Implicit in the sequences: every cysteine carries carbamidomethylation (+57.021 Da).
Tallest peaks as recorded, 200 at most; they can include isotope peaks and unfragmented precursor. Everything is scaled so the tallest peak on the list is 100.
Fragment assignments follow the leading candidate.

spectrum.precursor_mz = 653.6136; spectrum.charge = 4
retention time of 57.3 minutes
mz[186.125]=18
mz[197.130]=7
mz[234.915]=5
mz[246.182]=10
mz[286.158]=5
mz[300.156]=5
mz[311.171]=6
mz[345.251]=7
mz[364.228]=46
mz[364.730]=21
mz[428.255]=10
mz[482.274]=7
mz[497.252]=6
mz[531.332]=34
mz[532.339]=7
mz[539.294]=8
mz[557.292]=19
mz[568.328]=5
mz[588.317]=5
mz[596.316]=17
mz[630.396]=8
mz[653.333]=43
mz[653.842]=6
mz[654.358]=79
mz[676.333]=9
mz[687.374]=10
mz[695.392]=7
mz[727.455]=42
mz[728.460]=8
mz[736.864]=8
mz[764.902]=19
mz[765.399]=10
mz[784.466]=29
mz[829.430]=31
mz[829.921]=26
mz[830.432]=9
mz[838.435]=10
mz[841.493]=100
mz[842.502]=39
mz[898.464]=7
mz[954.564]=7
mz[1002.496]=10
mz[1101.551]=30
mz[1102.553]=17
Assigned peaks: 841.493 is y_8; 364.228 is y_6²⁺; 727.455 is y_6; 842.502 is y_8 M+1; 531.332 is y_4; 829.430 is b_16²⁺; 1101.551 is b_11; 784.466 is y_7; 364.730 is y_6²⁺ M+1; 764.902 is b_15²⁺; 186.125 is b_2; 1102.553 is b_11 M+1; 765.399 is b_15²⁺ M+1; 246.182 is y_2; 687.374 is b_7; 1002.496 is b_10; 728.460 is y_6 M+1; 630.396 is y_5; 197.130 is int. PV; 482.274 is int. PVWV; 532.339 is y_4 M+1; 954.564 is y_9; 345.251 is y_3; 311.171 is int. GGPV; 588.317 is b_6; 286.158 is int. VW; 300.156 is int. EAV
Best match: GKPAFSVDEAVKVAEELGGPVWVVK
Confidence in the match: confident
Mods: none
Chemical formula: C121H191N29O35
Calculated mass: 2610.4057 Da
Intensity explained: 66%
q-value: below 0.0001

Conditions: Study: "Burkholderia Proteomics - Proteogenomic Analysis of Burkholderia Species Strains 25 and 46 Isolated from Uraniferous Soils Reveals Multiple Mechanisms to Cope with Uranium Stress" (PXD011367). The sample was sourced from Burkholderia sp. H5.7(2011). Conditions of this sample: strain: SRS-46; genome: SAMN08567954; material: cells; treatment: untreated (no uranium); dose: 0 µM uranium; time: 1 day; medium: 4 M medium with 0.04% yeast extract. The digest was prepared with trypsin. The instrument in this experiment was Q Exactive.